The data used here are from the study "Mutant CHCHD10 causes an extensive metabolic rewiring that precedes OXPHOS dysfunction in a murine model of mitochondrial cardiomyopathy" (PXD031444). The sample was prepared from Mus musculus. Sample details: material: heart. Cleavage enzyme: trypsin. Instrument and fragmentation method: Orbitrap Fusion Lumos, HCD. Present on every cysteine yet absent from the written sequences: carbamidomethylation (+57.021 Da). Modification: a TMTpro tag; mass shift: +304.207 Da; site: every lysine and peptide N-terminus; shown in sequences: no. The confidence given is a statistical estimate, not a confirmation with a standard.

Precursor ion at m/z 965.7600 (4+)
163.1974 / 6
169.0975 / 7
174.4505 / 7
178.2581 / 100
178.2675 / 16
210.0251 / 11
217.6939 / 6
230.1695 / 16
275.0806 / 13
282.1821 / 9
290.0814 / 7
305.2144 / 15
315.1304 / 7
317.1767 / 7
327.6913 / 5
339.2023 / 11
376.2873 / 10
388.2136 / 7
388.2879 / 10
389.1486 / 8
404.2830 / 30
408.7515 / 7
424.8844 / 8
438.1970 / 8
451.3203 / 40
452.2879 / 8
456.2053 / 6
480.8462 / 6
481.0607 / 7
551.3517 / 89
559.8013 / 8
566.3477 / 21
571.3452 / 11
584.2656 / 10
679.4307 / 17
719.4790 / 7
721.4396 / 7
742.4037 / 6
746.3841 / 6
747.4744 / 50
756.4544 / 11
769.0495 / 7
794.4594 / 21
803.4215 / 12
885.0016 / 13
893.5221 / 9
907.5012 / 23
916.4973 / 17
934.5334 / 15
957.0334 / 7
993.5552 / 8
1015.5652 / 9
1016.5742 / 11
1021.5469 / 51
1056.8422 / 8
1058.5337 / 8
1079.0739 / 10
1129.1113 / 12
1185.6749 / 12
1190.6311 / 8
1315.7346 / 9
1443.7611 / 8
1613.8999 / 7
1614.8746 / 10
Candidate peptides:
1) VFPVCNPATGEQVCEVQEADKVDIDK (0.99)
PTMs: only the fixed ones
Elemental formula: C149[13C]21H274N36[15N]6O54S2
Precursor error: +4.0 ppm
Explained intensity: 53%
Cleavages seen: 14 of 25
From protein: Retinal dehydrogenase 2 (Aldh1a2, Q62148)
Residues: 54-79
Taxon: Mus musculus
Peaks accounted for: 169.0975 (internal PA), 275.0806 (internal CN), 290.0814 (internal CE), 305.2144 (intact tag), 315.1304 (internal GEQ), 376.2873 (a1), 389.1486 (internal VCE), 404.2830 (b1), 451.3203 (y1), 551.3517 (b2), 566.3477 (y2), 584.2656 (internal PATGEQ), 679.4307 (y3), 719.4790 (a4), 747.4744 (b4), 756.4544 (y8++), 794.4594 (y4), 885.0016 (y10++), 893.5221 (y5), 907.5012 (b5), 934.5334 (y11++), 993.5552 (a6), 1021.5469 (b6), 1079.0739 (y13++)